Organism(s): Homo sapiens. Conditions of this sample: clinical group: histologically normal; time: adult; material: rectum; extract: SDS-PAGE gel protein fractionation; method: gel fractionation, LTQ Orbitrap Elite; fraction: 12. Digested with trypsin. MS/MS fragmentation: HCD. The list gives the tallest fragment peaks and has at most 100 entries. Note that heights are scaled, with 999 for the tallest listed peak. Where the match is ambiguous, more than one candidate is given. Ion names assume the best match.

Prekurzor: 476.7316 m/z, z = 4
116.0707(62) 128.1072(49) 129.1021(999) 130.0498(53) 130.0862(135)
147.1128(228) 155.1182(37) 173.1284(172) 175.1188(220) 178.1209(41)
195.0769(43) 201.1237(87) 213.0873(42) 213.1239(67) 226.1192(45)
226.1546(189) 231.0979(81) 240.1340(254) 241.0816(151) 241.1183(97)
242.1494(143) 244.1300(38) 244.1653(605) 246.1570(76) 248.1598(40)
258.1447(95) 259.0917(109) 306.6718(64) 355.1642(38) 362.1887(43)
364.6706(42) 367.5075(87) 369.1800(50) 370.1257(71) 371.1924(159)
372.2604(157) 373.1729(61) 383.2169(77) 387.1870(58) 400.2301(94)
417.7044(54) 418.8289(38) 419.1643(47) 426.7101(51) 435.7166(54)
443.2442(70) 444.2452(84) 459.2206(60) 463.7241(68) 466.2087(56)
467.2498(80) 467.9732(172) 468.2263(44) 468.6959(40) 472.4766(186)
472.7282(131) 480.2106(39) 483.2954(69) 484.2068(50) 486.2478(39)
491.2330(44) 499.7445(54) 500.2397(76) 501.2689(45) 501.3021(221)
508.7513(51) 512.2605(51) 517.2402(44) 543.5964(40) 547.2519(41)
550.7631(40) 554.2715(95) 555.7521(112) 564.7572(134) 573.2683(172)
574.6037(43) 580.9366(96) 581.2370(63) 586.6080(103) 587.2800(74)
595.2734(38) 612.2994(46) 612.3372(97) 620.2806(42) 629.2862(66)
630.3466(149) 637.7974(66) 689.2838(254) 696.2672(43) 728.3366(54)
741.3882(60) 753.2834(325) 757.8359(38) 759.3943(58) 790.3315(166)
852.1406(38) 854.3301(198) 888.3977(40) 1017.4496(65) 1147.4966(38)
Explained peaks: [(129.1021, "y(1)-H2O"), (130.0862, "y(1)-NH3"), (147.1128, "y(1)"), (178.1209, "y(3)-NH3^2+"), (226.1546, "y(2)-H2O"), (240.1340, "b(2)-H2O"), (241.1183, "b(2)-NH3"), (242.1494, "y(4)-H2O^2+"), (244.1653, "y(2)"), (258.1447, "b(2)"), (306.6718, "y(5)-H2O^2+"), (355.1642, "b(3)-H2O"), (369.1800, "int EKE-H2O"), (371.1924, "b(6)-NH3^2+"), (372.2604, "y(3)"), (373.1729, "b(3)"), (387.1870, "int EKE"), (435.7166, "b(7)-NH3^2+"), (472.4766, "prec-NH3^4+"), (472.7282, "prec-NH3^4+ isotope"), (483.2954, "y(4)-H2O"), (499.7445, "b(8)-H2O^2+"), (500.2397, "b(8)-NH3^2+"), (501.2689, "b(4)"), (501.3021, "y(4)"), (508.7513, "b(8)^2+"), (564.7572, "b(9)-NH3^2+"), (573.2683, "b(9)^2+"), (586.6080, "b(14)^3+"), (612.2994, "b(5)-H2O"), (612.3372, "y(5)-H2O"), (629.2862, "b(10)-NH3^2+"), (630.3466, "y(5)"), (637.7974, "b(10)^2+"), (741.3882, "b(6)-NH3"), (757.8359, "b(12)-H2O^2+"), (759.3943, "y(6)")]
Leading candidate: KEDKEKEEEEEEKPK
Reliability: very strong
Next best: none
Mods: none
Formula: C79H130N20O34
Theoretical neutral mass: 1902.9058 Da
Precursor mass error: -4.5 ppm
Bonds covered: 10 of 14
From protein: Caldesmon (CALD1, Q05682)
Location: 185-199
Protein's organism: Homo sapiens
Neutral mass: 1902.897 Da
Residues the ladder does not order: K1-E2, E5-E8